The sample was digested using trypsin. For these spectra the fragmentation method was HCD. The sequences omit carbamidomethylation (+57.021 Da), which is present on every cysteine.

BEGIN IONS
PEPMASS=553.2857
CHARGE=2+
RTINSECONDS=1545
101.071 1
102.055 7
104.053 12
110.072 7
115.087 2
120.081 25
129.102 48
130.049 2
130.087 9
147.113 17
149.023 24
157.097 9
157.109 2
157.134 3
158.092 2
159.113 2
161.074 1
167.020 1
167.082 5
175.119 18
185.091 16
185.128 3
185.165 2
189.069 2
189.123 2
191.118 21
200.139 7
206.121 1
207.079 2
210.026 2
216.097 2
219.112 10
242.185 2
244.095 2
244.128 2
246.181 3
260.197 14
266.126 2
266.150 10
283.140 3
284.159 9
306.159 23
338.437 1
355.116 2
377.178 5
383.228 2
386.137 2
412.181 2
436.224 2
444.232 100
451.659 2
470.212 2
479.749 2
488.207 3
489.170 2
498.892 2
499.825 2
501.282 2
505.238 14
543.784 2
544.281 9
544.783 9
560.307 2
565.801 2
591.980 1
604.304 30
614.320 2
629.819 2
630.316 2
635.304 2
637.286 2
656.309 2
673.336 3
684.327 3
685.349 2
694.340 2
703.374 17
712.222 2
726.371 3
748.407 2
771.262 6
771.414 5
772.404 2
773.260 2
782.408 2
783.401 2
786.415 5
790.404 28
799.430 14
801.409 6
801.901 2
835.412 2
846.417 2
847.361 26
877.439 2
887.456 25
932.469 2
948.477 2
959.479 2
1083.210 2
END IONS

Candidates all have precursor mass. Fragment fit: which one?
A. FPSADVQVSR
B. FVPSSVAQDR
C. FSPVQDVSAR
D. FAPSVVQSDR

FAPSVVQSDR, labeled D. The matched b and y ions number 3 for A, 2 for B, 2 for C and 10 for D.

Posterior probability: 0.99
Ion assignments: y8++ at 444.232, y5 at 604.304, y7 at 790.404, imm(F) at 120.081, y8 at 887.456, a2 at 191.118, y1 at 175.119, y6 at 703.374, PS internal at 185.091, y4 at 505.238, b2 at 219.112, PSV-H2O internal at 266.150, PSV internal at 284.159, prec-H2O++ iso1 at 544.783, prec-H2O++ at 544.281, PS-CO internal at 157.097, PS-H2O internal at 167.082, y3 at 377.178, y4-NH3 at 488.207, y1-NH3 at 158.092, y1-H2O at 157.109, PSVV internal at 383.228, QS internal at 216.097, y9++ at 479.749, imm(Q) at 101.071